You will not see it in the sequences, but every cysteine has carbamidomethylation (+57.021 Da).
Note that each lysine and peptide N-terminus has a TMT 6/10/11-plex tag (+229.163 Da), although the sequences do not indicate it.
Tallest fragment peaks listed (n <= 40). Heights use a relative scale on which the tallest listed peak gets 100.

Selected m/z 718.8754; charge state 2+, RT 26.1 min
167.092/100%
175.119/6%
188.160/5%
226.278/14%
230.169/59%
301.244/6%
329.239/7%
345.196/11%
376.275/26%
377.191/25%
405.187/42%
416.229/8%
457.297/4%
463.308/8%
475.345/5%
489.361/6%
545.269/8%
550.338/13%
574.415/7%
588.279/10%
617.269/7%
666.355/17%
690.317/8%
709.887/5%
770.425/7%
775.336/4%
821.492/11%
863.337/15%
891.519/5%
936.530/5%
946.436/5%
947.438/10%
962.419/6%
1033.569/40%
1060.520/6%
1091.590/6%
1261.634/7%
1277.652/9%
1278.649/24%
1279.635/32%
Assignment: GEGDCDVVK
P(correct): 90%
Also possible: n/a
Modified residues: only the fixed ones; Calculated monoisotopic mass: 1435.7383 Da; Error: -1.4 ppm; Precursor neutral mass: 1435.736 Da; Residues the ladder does not order: G1-E2, G3-D4, C5-D6
Fragment annotation:
- 376.275: y1
- 475.345: y2
- 574.415: y3
- 416.229: b2
- 588.279: b4
- 863.337: b6
- 962.419: b7
- 230.169: cleaved tag

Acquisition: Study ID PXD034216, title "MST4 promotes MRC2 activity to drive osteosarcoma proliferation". The biological material was derived from Homo sapiens. The sample: strain: SaOS-2; material: osteosarcoma cells; tmt mix: MST4 overexpression and empty vector control, three replicates each. Protein digestion was performed with trypsin. Spectra were recorded on Orbitrap Fusion using HCD fragmentation.